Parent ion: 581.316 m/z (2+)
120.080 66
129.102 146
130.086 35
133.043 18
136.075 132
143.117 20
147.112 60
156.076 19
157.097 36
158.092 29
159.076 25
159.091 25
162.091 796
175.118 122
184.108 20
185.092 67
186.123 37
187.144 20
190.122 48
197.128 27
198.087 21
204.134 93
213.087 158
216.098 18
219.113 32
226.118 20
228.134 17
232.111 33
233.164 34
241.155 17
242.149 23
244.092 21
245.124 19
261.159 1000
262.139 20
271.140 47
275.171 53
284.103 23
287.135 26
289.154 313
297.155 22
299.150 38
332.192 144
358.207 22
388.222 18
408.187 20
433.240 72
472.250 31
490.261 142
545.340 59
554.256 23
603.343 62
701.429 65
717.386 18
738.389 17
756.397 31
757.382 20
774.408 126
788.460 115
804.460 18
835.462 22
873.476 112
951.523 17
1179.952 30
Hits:
1. [+26.0157]-VYVGNLGTGAGK [fairly confident]
PTMs: an acetaldehyde adduct on the N-terminus; Calculated monoisotopic mass: 1160.6190 Da; Share of listed intensity explained: 57%; Cleavages seen: 10 of 11; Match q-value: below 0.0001; Order taken from the database: V1-Y2
Fragment assignments:
| m/z | ion |
|---|---|
| 129.10 | y1-H2O |
| 130.09 | y1-NH3 |
| 136.08 | imm Y |
| 147.11 | y1 |
| 157.10 | int VG |
| 159.08 | int GT |
| 186.12 | y2-H2O |
| 198.09 | int GTG-H2O |
| 204.13 | y2 |
| 216.10 | int GTG |
| 228.13 | int NL |
| 261.16 | a2 |
| 271.14 | b2-H2O |
| 275.17 | y3 |
| 287.14 | int GTGA |
| 289.15 | b2 |
| 332.19 | y4 |
| 388.22 | b3 |
| 433.24 | y5 |
| 472.25 | y6-H2O |
| 490.26 | y6 |
| 603.34 | y7 |
| 717.39 | y8 |
| 756.40 | y9-H2O |
| 757.38 | y9-NH3 |
| 774.41 | y9 |
| 873.48 | y10 |

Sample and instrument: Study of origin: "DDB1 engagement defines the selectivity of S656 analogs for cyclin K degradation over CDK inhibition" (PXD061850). Sample: Homo sapiens. The study characterises S656, a molecular glue degrader that drives CRL4-dependent degradation of cyclin K, found in a phenotypic screen of primary acute myeloid leukemia specimens. Whole-proteome mass spectrometry compared OCI-AML5 cells treated for 5 hours with 8 µM S656 or DMSO vehicle in biological triplicate. Experimental condition: strain: OCI-AML5; material: cells. The digest was prepared with trypsin. Spectra were recorded on Q Exactive HF using HCD fragmentation.